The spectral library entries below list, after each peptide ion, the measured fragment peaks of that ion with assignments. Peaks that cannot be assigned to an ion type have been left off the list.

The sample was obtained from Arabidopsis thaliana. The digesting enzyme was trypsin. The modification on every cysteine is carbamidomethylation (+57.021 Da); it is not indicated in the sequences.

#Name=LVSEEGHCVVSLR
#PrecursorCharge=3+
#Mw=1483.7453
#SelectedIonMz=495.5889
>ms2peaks
'175.119' '18' [y1]
'185.165' '64' [a2]
'474.306' '27' [y4]
'573.375' '25' [y5]
'636.803' '100' [y11++]
'733.401' '98' [y6]
'870.464' '27' [y7]
Probability correct: 99%

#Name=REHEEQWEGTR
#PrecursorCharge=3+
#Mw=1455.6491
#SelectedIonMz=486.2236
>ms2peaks
'159.092' '52' [imm. W]
'276.629' '24' [b4++]
'333.188' '53' [y3]
'341.152' '75' [b5++]
'405.181' '73' [b6++]
'423.211' '77' [b3]
'462.233' '73' [y4]
'480.554' '27' [p-NH3+++]
'480.886' '35' [p-NH3+++ iso1]
'648.310' '100' [y5]
'681.292' '62' [b5]
'759.345' '50' [y6-NH3]
'776.355' '34' [y6]
Probability correct: 99%

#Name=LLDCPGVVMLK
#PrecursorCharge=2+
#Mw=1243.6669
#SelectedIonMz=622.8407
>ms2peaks
'147.113' '6' [y1]
'155.081' '6' [int. PG]
'199.180' '75' [a2]
'227.175' '26' [b2]
'229.118' '3' [int. LD]
'248.070' '5' [int. DC-CO]
'254.150' '10' [int. PGV]
'260.196' '7' [y2]
'276.064' '11' [int. DC]
'342.201' '17' [b3]
'353.217' '19' [int. PGVV]
'372.228' '5' [y7++]
'389.148' '7' [int. LDC]
'391.235' '16' [y3]
'414.179' '5' [int. CPGV]
'430.136' '5' [int. DCPG]
'452.240' '8' [y8++]
'484.259' '10' [int. PGVVM]
'490.308' '21' [y4]
'646.395' '7' [y6]
'743.447' '97' [y7]
'903.477' '33' [y8]
'1018.501' '100' [y9]
'1131.589' '14' [y10]
Probability correct: 99%

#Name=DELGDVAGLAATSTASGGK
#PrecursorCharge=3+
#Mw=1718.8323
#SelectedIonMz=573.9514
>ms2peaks
'217.081' '88' [a2]
'245.076' '100' [b2]
'261.155' '14' [y3]
'348.187' '48' [y4]
'419.224' '37' [y5]
'607.302' '61' [y7]
'757.336' '34' [b8]
'779.388' '87' [y9]
'832.412' '31' [y10-H2O]
'850.422' '51' [y10]
Probability correct: 99%